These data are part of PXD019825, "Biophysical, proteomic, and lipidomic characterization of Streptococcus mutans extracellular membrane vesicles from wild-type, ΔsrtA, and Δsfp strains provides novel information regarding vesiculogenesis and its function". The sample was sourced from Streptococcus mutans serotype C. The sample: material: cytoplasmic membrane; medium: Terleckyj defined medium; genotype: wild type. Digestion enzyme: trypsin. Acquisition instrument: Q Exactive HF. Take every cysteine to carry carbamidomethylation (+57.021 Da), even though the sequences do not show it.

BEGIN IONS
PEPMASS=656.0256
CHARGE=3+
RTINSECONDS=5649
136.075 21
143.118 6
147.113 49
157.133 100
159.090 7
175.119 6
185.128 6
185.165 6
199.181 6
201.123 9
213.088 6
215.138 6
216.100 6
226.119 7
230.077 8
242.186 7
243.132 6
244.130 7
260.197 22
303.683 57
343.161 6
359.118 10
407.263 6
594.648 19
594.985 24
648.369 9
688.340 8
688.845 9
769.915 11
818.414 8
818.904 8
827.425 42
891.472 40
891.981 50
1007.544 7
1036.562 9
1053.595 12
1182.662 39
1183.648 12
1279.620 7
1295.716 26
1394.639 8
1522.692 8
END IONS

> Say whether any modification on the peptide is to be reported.
No reportable modification.

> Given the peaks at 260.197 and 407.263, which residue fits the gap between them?
The residue mass of phenylalanine (F) is 147.068, which matches the gap of 147.066.

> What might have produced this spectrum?
AIKDNEIETIREFFLK - 0.99

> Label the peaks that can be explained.
y1+ = 147.113; a2+ = 157.133; b2+ = 185.128; internal-TI = 215.138; internal-DN = 230.077; y2-H2O+ = 242.186; internal-EI = 243.132; internal-KD = 244.130; y2+ = 260.197; internal-DNE = 359.118; y3+ = 407.263; y14+++ = 594.648; y14+++ isotope = 594.985; y10++ = 648.369; y12++ = 769.915; y13-H2O++ = 818.414; y13-NH3++ = 818.904; y13++ = 827.425; y14++ = 891.472; y14++ isotope = 891.981; y8-NH3+ = 1036.562; y8+ = 1053.595; y9+ = 1182.662; y10+ = 1295.716